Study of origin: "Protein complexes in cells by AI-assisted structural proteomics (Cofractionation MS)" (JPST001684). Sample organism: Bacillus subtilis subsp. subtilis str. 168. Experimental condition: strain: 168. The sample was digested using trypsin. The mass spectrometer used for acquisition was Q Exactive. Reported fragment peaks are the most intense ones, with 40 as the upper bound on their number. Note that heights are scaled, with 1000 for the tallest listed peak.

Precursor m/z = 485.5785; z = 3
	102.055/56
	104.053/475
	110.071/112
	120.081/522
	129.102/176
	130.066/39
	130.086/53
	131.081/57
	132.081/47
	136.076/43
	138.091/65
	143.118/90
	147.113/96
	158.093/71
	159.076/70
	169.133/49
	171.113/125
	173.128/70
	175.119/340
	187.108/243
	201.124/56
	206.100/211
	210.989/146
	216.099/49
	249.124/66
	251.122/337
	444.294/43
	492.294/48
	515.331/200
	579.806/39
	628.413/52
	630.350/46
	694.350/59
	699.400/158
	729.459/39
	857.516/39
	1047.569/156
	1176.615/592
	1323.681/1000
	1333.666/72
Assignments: y1 +R at 175.119 | y4 +VQL at 515.331 | y8 at 1047.569 | y9 +E at 1176.615 | y10 +F at 1323.681 | y1-NH3 at 158.093 | y9-H2O++ at 579.806 | a2 at 251.122 | immonium E at 102.055 | immonium M at 104.053 | immonium F at 120.081
Sequences that fit: {"MFENFRDVQLR": "very high, 99%"}
Modified residues: none; Theoretical neutral mass: 1453.7136 Da; Mass error: +0.0 ppm; Explained intensity: 61%; Cleavages seen: 5 of 10; Source protein: UPF0342 protein YheA (yheA, O07542); Protein positions: 41-51; Organism: Bacillus subtilis